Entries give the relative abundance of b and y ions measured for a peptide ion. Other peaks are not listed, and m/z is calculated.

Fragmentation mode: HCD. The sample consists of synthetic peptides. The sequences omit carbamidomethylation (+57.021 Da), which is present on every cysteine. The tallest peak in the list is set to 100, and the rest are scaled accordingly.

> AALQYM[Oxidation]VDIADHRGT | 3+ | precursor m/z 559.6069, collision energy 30
<pre>
1) 120.066	1 [y1]
2) 143.081	25 [b2]
3) 235.627	4 [y4++]
4) 256.166	16 [b3]
5) 293.141	2 [y5++]
6) 328.659	6 [y6++]
7) 333.188	6 [y3]
8) 384.224	5 [b4]
9) 385.201	10 [y7++]
10) 442.715	7 [y8++]
11) 470.247	40 [y4]
12) 492.249	12 [y9++]
13) 547.287	3 [b5]
14) 565.767	24 [y10++]
15) 585.274	19 [y5]
16) 647.298	100 [y11++]
17) 656.311	36 [y6]
18) 694.323	5 [b6]
19) 711.328	37 [y12++]
20) 767.870	29 [y13++]
21) 769.395	18 [y7]
22) 803.388	6 [y14++]
23) 884.422	21 [y8]
24) 908.418	2 [b8]
25) 983.490	16 [y9]
26) 1130.526	4 [y10]
27) 1293.589	3 [y11]
</pre>

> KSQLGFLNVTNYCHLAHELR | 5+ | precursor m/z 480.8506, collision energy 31
<pre>
1) 175.119	12 [y1]
2) 216.134	3 [b2]
3) 229.142	4 [b4++]
4) 257.653	4 [b5++]
5) 277.656	5 [y4++]
6) 288.203	34 [y2]
7) 313.174	3 [y5++]
8) 344.193	19 [b3]
9) 400.198	4 [y9+++]
10) 417.246	15 [y3]
11) 438.246	17 [y7++]
12) 457.277	7 [b4]
13) 471.895	9 [y11+++]
14) 504.917	3 [y12+++]
15) 514.298	46 [b5]
16) 518.261	29 [y8++]
17) 554.305	33 [y4]
18) 599.793	42 [y9++]
19) 625.342	56 [y5]
20) 656.814	59 [y10++]
21) 661.367	82 [b6]
22) 707.338	100 [y11++]
23) 738.426	30 [y6]
24) 756.872	16 [y12++]
25) 774.451	7 [b7]
26) 813.894	9 [y13++]
27) 875.485	27 [y7]
28) 888.494	7 [b8]
29) 1035.515	13 [y8]
30) 1198.579	5 [y9]
</pre>

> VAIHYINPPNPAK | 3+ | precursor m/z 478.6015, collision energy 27
<pre>
1) 147.113	8 [y1]
2) 171.113	11 [b2]
3) 218.150	2 [y2]
4) 263.653	3 [y5++]
5) 292.663	3 [b5++]
6) 312.179	72 [y6++]
7) 315.203	25 [y3]
8) 349.205	1 [b6++]
9) 369.201	2 [y7++]
10) 406.227	8 [b7++]
11) 421.256	16 [b4]
12) 429.246	6 [y4]
13) 454.753	2 [b8++]
14) 526.298	67 [y5]
15) 560.301	1 [b10++]
16) 575.804	20 [y10++]
17) 584.319	31 [b5]
18) 623.351	100 [y6]
19) 632.346	12 [y11++]
20) 644.346	1 [b12++]
21) 667.864	23 [y12++]
22) 697.403	25 [b6]
23) 737.394	19 [y7]
24) 811.446	35 [b7]
25) 850.478	7 [y8]
26) 1013.541	11 [y9]
27) 1119.595	1 [b10]
28) 1150.600	1 [y10]
</pre>

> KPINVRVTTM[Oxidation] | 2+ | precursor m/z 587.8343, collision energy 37
<pre>
1) 166.053	100 [y1]
2) 226.155	13 [b2]
3) 267.101	6 [y2]
4) 312.163	3 [y5++]
5) 339.239	5 [b3]
6) 523.787	9 [y9++]
7) 552.350	5 [b5]
8) 722.387	7 [y6]
9) 836.429	43 [y7]
10) 949.514	27 [y8]
11) 1046.566	38 [y9]
</pre>

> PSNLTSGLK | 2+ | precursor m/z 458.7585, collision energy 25
<pre>
1) 147.113	40 [y1]
2) 185.092	36 [b2]
3) 299.135	12 [b3]
4) 317.218	5 [y3]
5) 404.250	12 [y4]
6) 412.219	10 [b4]
7) 505.298	31 [y5]
8) 618.382	10 [y6]
9) 732.425	63 [y7]
10) 819.457	100 [y8]
</pre>

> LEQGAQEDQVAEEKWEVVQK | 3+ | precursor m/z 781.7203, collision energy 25
<pre>
1) 147.113	7 [y1]
2) 243.134	74 [b2]
3) 275.171	12 [y2]
4) 371.193	32 [b3]
5) 374.240	10 [y3]
6) 428.214	8 [b4]
7) 458.766	3 [y7++]
8) 473.308	6 [y4]
9) 499.251	9 [b5]
10) 523.287	5 [y8++]
11) 587.809	6 [y9++]
12) 602.351	5 [y5]
13) 623.327	13 [y10++]
14) 627.310	4 [b6]
15) 672.862	8 [y11++]
16) 736.891	10 [y12++]
17) 756.352	1 [b7]
18) 788.430	11 [y6]
19) 794.404	25 [y13++]
20) 858.926	40 [y14++]
21) 871.379	1 [b8]
22) 916.525	4 [y7]
23) 922.955	40 [y15++]
24) 958.473	21 [y16++]
25) 985.461	1 [b17++]
26) 986.984	100 [y17++]
27) 999.438	2 [b9]
28) 1034.995	2 [b18++]
29) 1045.568	4 [y8]
30) 1051.013	47 [y18++]
31) 1098.506	3 [b10]
32) 1099.024	2 [b19++]
33) 1115.535	8 [y19++]
34) 1174.610	4 [y9]
35) 1245.647	8 [y10]
36) 1344.716	2 [y11]
37) 1472.774	1 [y12]
38) 1587.801	2 [y13]
39) 1716.844	1 [y14]
</pre>

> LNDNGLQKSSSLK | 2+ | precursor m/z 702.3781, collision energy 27
<pre>
1) 147.113	70 [y1]
2) 228.134	69 [b2]
3) 260.197	35 [y2]
4) 343.161	49 [b3]
5) 347.229	28 [y3]
6) 434.261	30 [y4]
7) 457.204	9 [b4]
8) 474.280	21 [y9++]
9) 514.226	7 [b5]
10) 521.293	69 [y5]
11) 531.301	77 [y10++]
12) 588.815	81 [y11++]
13) 627.310	5 [b6]
14) 629.325	7 [b12++]
15) 645.836	100 [y12++]
16) 649.388	60 [y6]
17) 755.368	10 [b7]
18) 777.446	62 [y7]
19) 890.531	31 [y8]
20) 947.552	79 [y9]
21) 970.495	10 [b9]
22) 1061.595	29 [y10]
23) 1144.559	9 [b11]
24) 1176.622	43 [y11]
25) 1257.643	26 [b12]
</pre>

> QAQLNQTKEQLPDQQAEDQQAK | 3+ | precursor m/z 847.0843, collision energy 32
<pre>
1) 147.113	9 [y1]
2) 200.103	21 [b2]
3) 218.150	13 [y2]
4) 328.162	31 [b3]
5) 346.208	9 [y3]
6) 441.246	4 [b4]
7) 474.267	23 [y4]
8) 521.270	3 [b9++]
9) 555.289	5 [b5]
10) 585.299	4 [b10++]
11) 589.294	28 [y5]
12) 629.289	32 [y11++]
13) 683.347	2 [b6]
14) 685.831	4 [y12++]
15) 718.337	27 [y6]
16) 789.374	56 [y7]
17) 878.429	6 [y15++]
18) 917.432	18 [y8]
19) 928.953	3 [y16++]
20) 1041.532	10 [b9]
21) 1045.491	17 [y9]
22) 1050.004	5 [y18++]
23) 1160.518	19 [y10]
24) 1169.591	6 [b10]
25) 1170.575	5 [y20++]
26) 1257.571	100 [y11]
27) 1282.675	7 [b11]
28) 1370.655	9 [y12]
29) 1498.713	6 [y13]
30) 1627.756	3 [y14]
</pre>